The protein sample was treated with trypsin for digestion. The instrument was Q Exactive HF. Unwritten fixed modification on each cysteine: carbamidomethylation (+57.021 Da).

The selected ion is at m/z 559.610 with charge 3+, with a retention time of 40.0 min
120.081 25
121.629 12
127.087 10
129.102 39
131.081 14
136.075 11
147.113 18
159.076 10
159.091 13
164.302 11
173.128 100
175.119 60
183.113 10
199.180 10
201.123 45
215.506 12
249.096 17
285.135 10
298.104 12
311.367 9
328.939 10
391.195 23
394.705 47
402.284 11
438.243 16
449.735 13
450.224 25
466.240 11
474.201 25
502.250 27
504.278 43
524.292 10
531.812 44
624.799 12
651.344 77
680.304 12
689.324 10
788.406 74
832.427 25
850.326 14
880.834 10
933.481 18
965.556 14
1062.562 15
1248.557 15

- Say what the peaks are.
  147.11 is y1 +K | 402.28 is y3 +VR | 832.43 is y6 +WED | 933.48 is y7 +T | 624.80 is y10^2 +GEE | 689.32 is y11^2 +E | 201.12 is b2 +SL | 129.10 is y1-H2O | 680.30 is y11-H2O^2 | 183.11 is b2-H2O | 173.13 is a2 | 159.09 is imm. W

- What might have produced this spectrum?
  SLVEGEETWEDVRK
Est. probability: 99%
Could also be: none

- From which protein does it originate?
  glycine--tRNA ligase (ASPBRDRAFT_58086, A0A1L9UB14), residues 632 to 645.